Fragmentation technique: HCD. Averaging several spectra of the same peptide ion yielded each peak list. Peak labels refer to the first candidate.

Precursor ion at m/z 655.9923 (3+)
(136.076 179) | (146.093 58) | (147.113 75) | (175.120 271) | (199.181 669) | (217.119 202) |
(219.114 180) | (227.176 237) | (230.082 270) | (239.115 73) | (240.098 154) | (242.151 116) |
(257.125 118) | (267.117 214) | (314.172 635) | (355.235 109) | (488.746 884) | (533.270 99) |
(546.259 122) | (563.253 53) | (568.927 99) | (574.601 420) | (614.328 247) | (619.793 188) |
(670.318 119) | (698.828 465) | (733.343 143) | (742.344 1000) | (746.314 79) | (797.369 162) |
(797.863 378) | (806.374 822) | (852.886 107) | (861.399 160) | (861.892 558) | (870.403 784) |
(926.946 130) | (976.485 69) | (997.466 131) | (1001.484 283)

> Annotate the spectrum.
y1 +R (175.120); y4 +TQE (533.270); y6 +AE (733.343); y8 +SR (976.485); y8^2+ (488.746); y9^2+ +D (546.259); y10^2+ +F (619.793); y11^2+ +T (670.318); y12^2+ +G (698.828); y13^2+ +S (742.344); y14^2+ +Q (806.374); y15^2+ +Q (870.403); y16^2+ +L (926.946); b2 +LL (227.176); b3 +Q (355.235); y14-H2O^2+ (797.369); y14-NH3^2+ (797.863); y15-H2O^2+ (861.399); y15-NH3^2+ (861.892); a2 (199.181); LQ internal (242.151); QQ internal (257.125)

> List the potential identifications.
LLQQSGTFDSRAETQER
Est. probability: 0.99

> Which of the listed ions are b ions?
b2 and b3.